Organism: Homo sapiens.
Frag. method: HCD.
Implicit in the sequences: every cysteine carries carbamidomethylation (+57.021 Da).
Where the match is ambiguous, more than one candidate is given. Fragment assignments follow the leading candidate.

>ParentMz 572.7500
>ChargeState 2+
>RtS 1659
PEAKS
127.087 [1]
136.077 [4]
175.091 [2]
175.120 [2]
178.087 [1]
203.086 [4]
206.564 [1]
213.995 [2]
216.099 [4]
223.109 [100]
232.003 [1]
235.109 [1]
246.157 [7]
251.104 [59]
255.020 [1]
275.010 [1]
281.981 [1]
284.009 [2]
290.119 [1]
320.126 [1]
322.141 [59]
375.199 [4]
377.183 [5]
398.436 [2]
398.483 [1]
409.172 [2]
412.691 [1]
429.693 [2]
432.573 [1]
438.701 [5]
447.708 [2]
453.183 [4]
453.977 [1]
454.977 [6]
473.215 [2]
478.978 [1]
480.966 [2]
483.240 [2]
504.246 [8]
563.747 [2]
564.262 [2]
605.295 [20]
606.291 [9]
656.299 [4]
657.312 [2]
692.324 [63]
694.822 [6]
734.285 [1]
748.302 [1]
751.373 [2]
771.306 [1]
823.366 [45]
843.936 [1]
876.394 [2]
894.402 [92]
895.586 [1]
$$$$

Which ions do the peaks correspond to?
y1 = 175.12; y2 = 246.16; y3 = 375.20; y4 = 504.25; y5 = 605.30; y6 = 692.32; y7 = 823.37; y8 = 894.40; y8^2+ = 447.71; b2 = 251.10; b3 = 322.14; b4 = 453.18; y8-18 = 876.39; y8-18^2+ = 438.70; a2 = 223.11; prec-18^2+ = 563.75; AM-28 internal = 175.09; AM internal = 203.09; YA internal = 235.11; AMS internal = 290.12; MST internal = 320.13; immonium Y = 136.08

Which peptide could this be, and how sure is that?
SYAMSTEEAR
Conf.: 0.90
Competing matches: -

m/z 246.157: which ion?
The peak at m/z 246.157 is assigned to y2, which represents the last 2 residues (AR), charge 1+.

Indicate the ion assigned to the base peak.
At m/z 223.109 the ion is a2, which denotes the first 2 residues (SY), charge 1+, minus CO.

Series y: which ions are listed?
y1, y2, y3, y4, y5, y6, y7 and y8.